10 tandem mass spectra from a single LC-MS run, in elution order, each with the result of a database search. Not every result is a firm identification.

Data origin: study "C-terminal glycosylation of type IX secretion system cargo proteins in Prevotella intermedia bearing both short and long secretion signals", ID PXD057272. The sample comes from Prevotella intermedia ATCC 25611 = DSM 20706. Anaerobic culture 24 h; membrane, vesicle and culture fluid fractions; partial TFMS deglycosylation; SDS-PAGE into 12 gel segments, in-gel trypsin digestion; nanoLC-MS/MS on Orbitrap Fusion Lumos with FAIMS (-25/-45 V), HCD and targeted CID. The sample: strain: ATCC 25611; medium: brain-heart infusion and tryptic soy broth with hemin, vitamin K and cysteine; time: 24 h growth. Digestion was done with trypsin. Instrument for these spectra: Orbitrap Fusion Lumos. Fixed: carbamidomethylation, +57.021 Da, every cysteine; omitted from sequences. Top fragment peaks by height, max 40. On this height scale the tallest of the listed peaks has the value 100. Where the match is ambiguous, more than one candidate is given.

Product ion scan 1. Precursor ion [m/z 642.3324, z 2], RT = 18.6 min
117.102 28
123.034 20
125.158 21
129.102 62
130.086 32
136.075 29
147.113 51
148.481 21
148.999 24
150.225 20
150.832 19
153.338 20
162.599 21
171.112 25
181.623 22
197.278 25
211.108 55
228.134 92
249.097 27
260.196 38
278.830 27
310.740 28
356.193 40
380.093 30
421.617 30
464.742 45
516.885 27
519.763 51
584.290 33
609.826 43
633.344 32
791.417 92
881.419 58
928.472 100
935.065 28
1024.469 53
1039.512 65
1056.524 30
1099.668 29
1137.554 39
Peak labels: 129.102 (y1-H2O+), 130.086 (y1-NH3+), 147.113 (y1+), 211.108 (b2-NH3+), 228.134 (b2+), 260.196 (y2+), 356.193 (b3+), 464.742 (y8++), 519.763 (y9-H2O++), 584.290 (y10-NH3++), 633.344 (y5+), 791.417 (y7+), 928.472 (y8+), 1024.469 (b9+), 1039.512 (y9-NH3+), 1056.524 (y9+), 1137.554 (b10+)
Possible sequences:
* VQQHGTTEE[Methyl]IK [low]
* VQQHGTTE[Methyl]EIK [very low]
The fragments leave the site open.

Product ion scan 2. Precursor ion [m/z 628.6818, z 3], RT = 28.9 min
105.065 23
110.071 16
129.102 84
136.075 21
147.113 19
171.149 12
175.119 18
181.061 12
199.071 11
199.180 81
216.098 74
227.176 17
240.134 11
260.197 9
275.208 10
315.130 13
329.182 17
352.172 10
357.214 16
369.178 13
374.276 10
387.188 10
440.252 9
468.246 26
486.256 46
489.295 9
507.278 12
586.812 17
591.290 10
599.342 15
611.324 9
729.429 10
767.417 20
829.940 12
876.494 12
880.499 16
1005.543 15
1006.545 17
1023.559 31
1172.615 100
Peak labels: 129.102 (y1-H2O+), 147.113 (y1+), 199.180 (a2+), 227.176 (b2+), 275.208 (y2+), 357.214 (EKV internal), 369.178 (EEK-H2O internal), 374.276 (y3+), 387.188 (EEK internal), 486.256 (EEKV internal), 586.812 (y10++), 1172.615 (y10+)
Possible sequences:
* IIEEKVPE[Methyl]NDTLDVKK [very low]
* IIEEKVPEND[Methyl]TLDVKK [very low]
The fragments leave the site open.

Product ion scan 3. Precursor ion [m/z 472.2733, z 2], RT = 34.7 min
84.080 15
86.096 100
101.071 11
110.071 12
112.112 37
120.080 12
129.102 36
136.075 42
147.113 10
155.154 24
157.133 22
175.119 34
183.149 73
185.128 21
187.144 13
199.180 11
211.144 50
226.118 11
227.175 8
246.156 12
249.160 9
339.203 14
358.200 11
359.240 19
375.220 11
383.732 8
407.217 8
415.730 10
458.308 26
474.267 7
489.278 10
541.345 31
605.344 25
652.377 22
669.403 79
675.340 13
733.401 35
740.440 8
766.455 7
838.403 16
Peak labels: 86.096 (immonium L/I), 101.071 (immonium Q), 112.112 (a1+), 157.133 (IA-CO internal), 175.119 (y1+), 183.149 (a2+), 185.128 (IA internal), 211.144 (b2+), 246.156 (y2+), 339.203 (b3+), 359.240 (y3+), 458.308 (y4+), 541.345 (y5-CH4SO+), 605.344 (y5+), 669.403 (y6-CH4SO+), 733.401 (y6+), 740.440 (y7-CH4SO+)
Possible sequences:
* [Delta:H(2)C(2)]-IAQM[Oxidation]VIAR [high]
Calculated mass: 942.5321 Da
Mass error: -0.0 ppm
Bonds covered: 6 of 7
Protein match: Deoxyuridine 5'-triphosphate nucleotidohydrolase (dut, A0A2G9IHP0)
Organism: Prevotella intermedia

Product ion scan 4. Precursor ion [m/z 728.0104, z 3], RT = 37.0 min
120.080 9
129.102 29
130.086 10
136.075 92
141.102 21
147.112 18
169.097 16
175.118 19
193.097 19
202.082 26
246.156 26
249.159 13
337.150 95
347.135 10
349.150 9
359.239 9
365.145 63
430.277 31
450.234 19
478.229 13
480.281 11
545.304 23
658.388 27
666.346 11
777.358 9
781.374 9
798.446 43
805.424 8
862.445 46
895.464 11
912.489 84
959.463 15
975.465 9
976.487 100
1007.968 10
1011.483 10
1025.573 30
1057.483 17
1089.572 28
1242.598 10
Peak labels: 120.080 (immonium F), 129.102 (y1-H2O+), 130.086 (y1-NH3+), 136.075 (immonium Y), 141.102 (a2+), 147.112 (y1+), 169.097 (b2+), 337.150 (b4-NH3+), 349.150 (GQY internal), 480.281 (y4+), 666.346 (y6+), 777.358 (b7+), 781.374 (y7+), 1057.483 (y9+), 1242.598 (y11+)
Possible sequences:
* PAGQYIM[Oxidation]YGKFEDGEYGIK [high]
Calculated mass: 2181.0089 Da
Mass error: +0.2 ppm
Bonds covered: 8 of 18
Specificity: one end was not made by the enzyme

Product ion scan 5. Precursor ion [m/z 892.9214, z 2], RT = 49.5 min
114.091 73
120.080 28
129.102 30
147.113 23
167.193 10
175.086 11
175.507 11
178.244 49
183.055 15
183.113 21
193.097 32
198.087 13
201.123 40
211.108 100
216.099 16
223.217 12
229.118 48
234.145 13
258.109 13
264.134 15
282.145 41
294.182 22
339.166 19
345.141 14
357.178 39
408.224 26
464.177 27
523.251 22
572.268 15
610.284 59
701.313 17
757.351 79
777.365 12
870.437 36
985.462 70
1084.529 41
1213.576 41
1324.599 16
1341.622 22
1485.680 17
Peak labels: 114.091 (a1+), 120.080 (immonium F), 129.102 (y1-H2O+), 147.113 (y1+), 198.087 (SQ-H2O internal), 201.123 (a2+), 211.108 (b2-H2O+), 216.099 (SQ internal), 229.118 (b2+), 258.109 (QE internal), 282.145 (b3-H2O+), 294.182 (y2+), 339.166 (b4-H2O+), 345.141 (SQE internal), 357.178 (b4+), 408.224 (y3+), 464.177 (FSDN internal), 523.251 (y4+), 572.268 (b6+), 610.284 (y5+), 701.313 (b7+), 757.351 (y6+), 870.437 (y7+), 985.462 (y8+), 1084.529 (y9+), 1213.576 (y10+), 1324.599 (y11-NH3+), 1341.622 (y11+), 1485.680 (y13+)
Possible sequences:
* [Acetyl]-VSAGSQEVDIFSDNFK [high]
Calculated mass: 1783.8265 Da
Mass error: +1.0 ppm
Bonds covered: 14 of 15

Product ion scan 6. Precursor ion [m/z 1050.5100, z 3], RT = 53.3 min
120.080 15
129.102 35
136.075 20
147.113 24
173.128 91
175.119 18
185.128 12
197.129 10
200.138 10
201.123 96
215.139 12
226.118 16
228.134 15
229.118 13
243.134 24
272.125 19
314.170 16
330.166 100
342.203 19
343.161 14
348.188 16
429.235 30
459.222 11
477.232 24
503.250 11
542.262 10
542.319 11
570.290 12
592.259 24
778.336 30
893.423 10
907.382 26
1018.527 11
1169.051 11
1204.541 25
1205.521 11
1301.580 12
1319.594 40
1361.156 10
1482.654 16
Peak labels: 120.080 (immonium F), 129.102 (y1-H2O+), 136.075 (immonium Y), 147.113 (y1+), 173.128 (a2+), 185.128 (AL internal), 201.123 (b2+), 215.139 (LE-CO internal), 229.118 (EV internal), 243.134 (LE internal), 272.125 (EAA internal), 314.170 (IEA internal), 330.166 (b3+), 342.203 (LEV internal), 348.188 (y3+), 429.235 (b4+), 459.222 (y4-H2O+), 477.232 (y4+), 542.262 (PW[Oxidation]IE internal), 542.319 (b5+), 592.259 (y5+), 778.336 (y6+), 907.382 (y7+), 1169.051 (y19++), 1205.521 (y9-NH3+), 1301.580 (y10-H2O+), 1319.594 (y10+), 1361.156 (y23++), 1482.654 (y11+)
Possible sequences:
* SLEVIEAALAGFNHSKYPW[Oxidation]IEWDENSK [moderate]
* SLEVIEAALAGFNHSKYP[Oxidation]WIEWDENSK [very low]
The fragments leave the site open.

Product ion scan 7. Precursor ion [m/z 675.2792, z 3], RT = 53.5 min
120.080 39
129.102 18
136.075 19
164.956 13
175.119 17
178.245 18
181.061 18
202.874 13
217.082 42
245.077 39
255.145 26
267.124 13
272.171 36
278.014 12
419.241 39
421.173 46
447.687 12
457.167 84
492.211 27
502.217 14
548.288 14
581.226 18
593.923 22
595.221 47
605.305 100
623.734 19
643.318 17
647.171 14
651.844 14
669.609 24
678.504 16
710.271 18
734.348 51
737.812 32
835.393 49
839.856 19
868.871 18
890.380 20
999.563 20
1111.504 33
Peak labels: 120.080 (immonium F), 175.119 (y1+), 217.082 (a2+), 245.077 (b2+), 255.145 (y2-NH3+), 272.171 (y2+), 419.241 (y3+), 548.288 (y4+), 593.923 (y15+++), 605.305 (y5+), 623.734 (y10-H2O++), 669.609 (precursor-NH3+++), 734.348 (y6+), 737.812 (y12++), 835.393 (y7+), 839.856 (y14++), 890.380 (y15++), 1111.504 (y9+)
Possible sequences:
* DETGFPLDFETEGEFPR with a calcium ion in place of two protons (+37.947 Da); the site is not settled [high]

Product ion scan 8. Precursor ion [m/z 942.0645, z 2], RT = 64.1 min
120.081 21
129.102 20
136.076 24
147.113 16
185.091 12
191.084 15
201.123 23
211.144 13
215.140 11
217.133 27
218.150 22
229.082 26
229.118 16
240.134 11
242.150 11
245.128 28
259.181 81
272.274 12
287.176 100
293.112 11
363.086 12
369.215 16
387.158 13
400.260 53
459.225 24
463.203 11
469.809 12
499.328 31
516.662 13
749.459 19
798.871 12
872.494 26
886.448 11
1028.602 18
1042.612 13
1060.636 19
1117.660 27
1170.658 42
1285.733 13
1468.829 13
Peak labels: 120.081 (immonium F), 129.102 (y1-H2O+), 147.113 (y1+), 201.123 (y2-NH3+), 218.150 (y2+), 229.118 (VE internal), 259.181 (a2+), 287.176 (b2+), 400.260 (b3+), 499.328 (b4+), 1028.602 (y9+), 1285.733 (y11+)
Possible sequences:
* [Delta:H(2)C(2)]-IFIVVEKLNEIDIIAK [low]

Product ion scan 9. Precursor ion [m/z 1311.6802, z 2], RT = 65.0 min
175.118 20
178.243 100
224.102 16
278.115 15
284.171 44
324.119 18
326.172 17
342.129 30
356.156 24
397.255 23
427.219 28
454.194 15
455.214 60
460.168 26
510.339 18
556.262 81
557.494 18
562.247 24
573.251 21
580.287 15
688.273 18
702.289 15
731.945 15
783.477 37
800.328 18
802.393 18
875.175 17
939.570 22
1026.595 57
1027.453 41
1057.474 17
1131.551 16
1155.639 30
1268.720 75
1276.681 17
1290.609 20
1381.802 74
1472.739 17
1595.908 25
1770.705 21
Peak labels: 284.171 (y2+), 324.119 (b3-H2O+), 342.129 (b3+), 397.255 (y3+), 427.219 (a4+), 455.214 (b4+), 460.168 (TDEN internal), 510.339 (y4+), 556.262 (b5+), 783.477 (y7+), 800.328 (b7+), 939.570 (y9+), 1026.595 (y10+), 1027.453 (b9+), 1155.639 (y11+), 1268.720 (y12+), 1381.802 (y13+), 1595.908 (y15+)
Possible sequences:
* [Glu->pyro-Glu]-ETEITDENLDVILESGVSSVLLHK [moderate]

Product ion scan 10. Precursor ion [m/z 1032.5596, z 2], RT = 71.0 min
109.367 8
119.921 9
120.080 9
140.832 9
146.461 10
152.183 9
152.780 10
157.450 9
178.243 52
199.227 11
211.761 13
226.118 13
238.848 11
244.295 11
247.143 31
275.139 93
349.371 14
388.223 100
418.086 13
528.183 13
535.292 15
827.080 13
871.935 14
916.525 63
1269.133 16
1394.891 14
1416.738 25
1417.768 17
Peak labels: 120.080 (immonium F), 226.118 (PQ internal), 247.143 (a2+), 275.139 (b2+), 388.223 (b3+), 535.292 (b4+), 916.525 (y8+), 1416.738 (y14+)
Possible sequences:
* [Delta:H(2)C(2)]-TFLFIGTGLGDPQINGIFK [low]